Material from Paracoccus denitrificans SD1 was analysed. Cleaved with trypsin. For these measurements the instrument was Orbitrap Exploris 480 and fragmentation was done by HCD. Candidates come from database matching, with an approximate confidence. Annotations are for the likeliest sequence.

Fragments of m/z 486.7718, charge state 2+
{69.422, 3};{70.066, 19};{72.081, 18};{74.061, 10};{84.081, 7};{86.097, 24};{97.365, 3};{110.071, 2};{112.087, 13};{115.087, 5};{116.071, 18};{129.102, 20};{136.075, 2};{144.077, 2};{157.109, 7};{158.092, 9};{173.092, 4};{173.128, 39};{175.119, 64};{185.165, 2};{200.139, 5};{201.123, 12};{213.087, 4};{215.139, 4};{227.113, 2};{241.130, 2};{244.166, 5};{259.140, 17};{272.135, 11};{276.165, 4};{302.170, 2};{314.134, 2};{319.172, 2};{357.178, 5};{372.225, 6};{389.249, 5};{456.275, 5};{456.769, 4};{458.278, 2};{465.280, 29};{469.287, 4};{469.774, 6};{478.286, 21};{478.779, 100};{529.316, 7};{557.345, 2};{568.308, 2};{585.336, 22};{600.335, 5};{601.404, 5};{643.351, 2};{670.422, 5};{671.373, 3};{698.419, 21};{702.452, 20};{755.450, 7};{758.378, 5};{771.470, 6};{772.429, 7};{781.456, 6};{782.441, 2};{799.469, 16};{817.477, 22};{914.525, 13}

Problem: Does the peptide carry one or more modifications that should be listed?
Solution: No, nothing to report.

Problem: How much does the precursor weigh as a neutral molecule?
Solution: 971.529 Da [(m/z − 1.00728) × 2].

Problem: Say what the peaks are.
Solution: a2 = 173.13, immonium L/I = 86.10, immonium P = 70.07, immonium V = 72.08, y1 = 116.07, b2 = 201.12, immonium T = 74.06, immonium K-NH3 = 84.08, internal-AGEV = 357.18, y2 = 244.17, y6 = 600.34, y7 = 671.37, b3 = 302.17

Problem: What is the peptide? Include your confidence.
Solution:
#1 SLTAGEVAKP | 98%
Looks chimeric with: RDTLVLTR [z=2] - y1 = 175.12, b2 = 272.14, y2 = 276.17, y3 = 389.25, b5 = 585.34, y5 = 601.40, b6 = 698.42, y6 = 702.45, b7 = 799.47, y7 = 817.48